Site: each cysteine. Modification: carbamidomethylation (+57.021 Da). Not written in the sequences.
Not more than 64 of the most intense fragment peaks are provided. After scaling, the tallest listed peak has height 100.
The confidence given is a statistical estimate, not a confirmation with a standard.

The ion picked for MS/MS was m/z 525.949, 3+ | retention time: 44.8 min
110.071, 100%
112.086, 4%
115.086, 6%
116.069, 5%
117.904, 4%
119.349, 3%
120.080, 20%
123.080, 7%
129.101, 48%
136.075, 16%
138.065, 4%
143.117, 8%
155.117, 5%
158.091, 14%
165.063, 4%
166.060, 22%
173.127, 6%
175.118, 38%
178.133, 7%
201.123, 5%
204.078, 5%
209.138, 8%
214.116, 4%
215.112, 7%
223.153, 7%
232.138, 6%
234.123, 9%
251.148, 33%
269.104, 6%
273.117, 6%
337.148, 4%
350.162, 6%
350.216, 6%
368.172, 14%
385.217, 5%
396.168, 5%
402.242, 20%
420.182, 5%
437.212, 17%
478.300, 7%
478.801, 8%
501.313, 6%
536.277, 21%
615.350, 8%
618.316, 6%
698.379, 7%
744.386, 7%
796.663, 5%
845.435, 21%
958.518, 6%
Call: IHVMHLTENVGLGR
ID confidence: firm
Backbone bonds with an ion: 10 of 13 | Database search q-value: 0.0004 | Taxon: Streptomyces coelicolor | Residues the ladder does not order: I1-H2, M4-H5, G11-L12
Annotation: 175.118 y1 | 232.138 y2 | 402.242 y4 | 501.313 y5 | 615.350 y6 | 744.386 y7 | 845.435 y8 | 958.518 y9 | 251.148 b2 | 350.216 b3 | 618.316 b5 | 158.091 y1-17 | 215.112 y2-17 | 385.217 y4-17 | 223.153 a2 | 214.116 internal NV | 269.104 internal MH | 368.172 internal HVM | 110.071 immonium H | 112.086 immonium R-17

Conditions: Organism: Streptomyces coelicolor A3(2). The sample: strain: A3(2); material: 70S ribosome fraction; genotype: wblC deletion mutant; treatment: tetracycline; dose: 0.25 µg/ml; time: 2 h. Protease for the digest: trypsin. Measured on Q Exactive (HCD).